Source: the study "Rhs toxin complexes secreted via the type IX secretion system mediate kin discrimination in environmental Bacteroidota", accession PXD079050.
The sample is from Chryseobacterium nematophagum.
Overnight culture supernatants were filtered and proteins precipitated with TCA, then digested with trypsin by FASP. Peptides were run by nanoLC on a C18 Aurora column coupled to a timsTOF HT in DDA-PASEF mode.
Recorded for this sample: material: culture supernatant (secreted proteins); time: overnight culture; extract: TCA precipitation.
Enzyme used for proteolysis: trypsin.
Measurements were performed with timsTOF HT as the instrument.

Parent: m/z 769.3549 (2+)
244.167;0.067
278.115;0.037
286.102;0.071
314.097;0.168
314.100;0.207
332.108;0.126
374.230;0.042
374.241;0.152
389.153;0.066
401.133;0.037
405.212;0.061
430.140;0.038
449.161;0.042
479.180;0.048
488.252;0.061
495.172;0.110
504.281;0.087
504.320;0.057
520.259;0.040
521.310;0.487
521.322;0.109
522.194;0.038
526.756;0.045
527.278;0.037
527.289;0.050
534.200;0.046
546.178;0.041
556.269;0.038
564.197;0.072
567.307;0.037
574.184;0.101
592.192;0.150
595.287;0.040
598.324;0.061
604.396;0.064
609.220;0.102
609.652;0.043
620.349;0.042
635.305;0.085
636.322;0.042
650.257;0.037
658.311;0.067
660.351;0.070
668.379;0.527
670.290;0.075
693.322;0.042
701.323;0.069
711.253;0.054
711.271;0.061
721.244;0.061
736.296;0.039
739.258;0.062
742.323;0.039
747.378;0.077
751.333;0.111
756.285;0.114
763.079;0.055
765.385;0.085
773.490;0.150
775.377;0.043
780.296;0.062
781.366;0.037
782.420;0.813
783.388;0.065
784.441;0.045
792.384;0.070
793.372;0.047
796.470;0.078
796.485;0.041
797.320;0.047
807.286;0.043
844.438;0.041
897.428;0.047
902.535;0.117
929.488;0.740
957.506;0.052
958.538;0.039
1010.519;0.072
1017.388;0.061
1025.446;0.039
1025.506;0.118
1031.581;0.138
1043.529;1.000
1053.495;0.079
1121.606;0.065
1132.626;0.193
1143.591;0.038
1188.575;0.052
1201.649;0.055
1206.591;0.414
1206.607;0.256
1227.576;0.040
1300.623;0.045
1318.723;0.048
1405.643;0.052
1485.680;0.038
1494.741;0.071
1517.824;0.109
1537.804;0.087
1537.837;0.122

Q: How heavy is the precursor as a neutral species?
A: 1536.695 Da; that is (m/z − 1.00728) times 2.

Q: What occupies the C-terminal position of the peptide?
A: Lysine [K].

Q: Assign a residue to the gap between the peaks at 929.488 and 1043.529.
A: Observed difference: 114.041. Matching residue: asparagine (N). Residue mass: 114.043.

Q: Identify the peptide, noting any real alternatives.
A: DSEYNFNFFNLK (confidence 99%)

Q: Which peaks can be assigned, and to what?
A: 278.12 YN internal | 314.10 b3-H2O+ | 332.11 b3+ | 374.24 y3+ | 495.17 b4+ | 504.28 y4-NH3+ | 521.31 y4+ | 592.19 b5-NH3+ | 595.29 y9-NH3++ | 609.22 b5+ | 668.38 y5+ | 739.26 b6-NH3+ | 756.29 b6+ | 765.39 y6-NH3+ | 782.42 y6+ | 929.49 y7+ | 1017.39 b8+ | 1043.53 y8+ | 1206.59 y9+ | 1405.64 y11-NH3+

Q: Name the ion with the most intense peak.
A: m/z 1043.529 represents y8+, namely the last 8 residues (NFNFFNLK), charge 1+.

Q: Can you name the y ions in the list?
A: y3, y4, y5, y6, y7, y8 and y9.